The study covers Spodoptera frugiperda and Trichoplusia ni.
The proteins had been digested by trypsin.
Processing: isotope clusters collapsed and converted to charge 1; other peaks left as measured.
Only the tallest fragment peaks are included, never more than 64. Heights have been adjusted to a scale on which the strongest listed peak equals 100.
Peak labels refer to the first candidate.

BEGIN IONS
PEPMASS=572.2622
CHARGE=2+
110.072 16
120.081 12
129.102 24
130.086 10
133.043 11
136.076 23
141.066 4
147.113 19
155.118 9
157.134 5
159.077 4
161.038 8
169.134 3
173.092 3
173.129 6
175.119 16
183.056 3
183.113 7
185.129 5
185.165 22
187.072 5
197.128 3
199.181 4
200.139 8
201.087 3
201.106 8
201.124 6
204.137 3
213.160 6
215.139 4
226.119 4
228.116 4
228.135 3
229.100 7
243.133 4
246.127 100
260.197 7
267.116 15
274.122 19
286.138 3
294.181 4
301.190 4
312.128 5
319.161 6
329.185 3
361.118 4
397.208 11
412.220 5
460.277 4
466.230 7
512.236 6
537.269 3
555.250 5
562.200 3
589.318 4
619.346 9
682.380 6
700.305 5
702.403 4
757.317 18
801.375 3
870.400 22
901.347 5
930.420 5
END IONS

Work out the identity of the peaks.
| m/z | ion |
|---|---|
| 129.102 | y1-H2O |
| 130.086 | y1-NH3 |
| 133.043 | a1 |
| 136.076 | imm. Y |
| 147.113 | y1 |
| 228.135 | int. LGG |
| 246.127 | a2 |
| 274.122 | b2 |
| 361.118 | int. GGMD |
| 397.208 | y3 |
| 512.236 | y4 |
| 757.317 | y7 |
| 870.400 | y8 |

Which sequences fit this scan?
* C(cam)ILGGMDSYK - 0.99

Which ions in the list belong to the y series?
y1, y3, y4, y7 and y8.

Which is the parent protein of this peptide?
RNA polymerase II-associated protein 1 (LOC118274744, A0A9R0DD14, Spodoptera frugiperda), residues 684 to 693; number of other genes with the same peptide: 1.

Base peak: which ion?
What appears at m/z 246.127 is a2, namely the first 2 residues (CI), charge 1+, minus CO.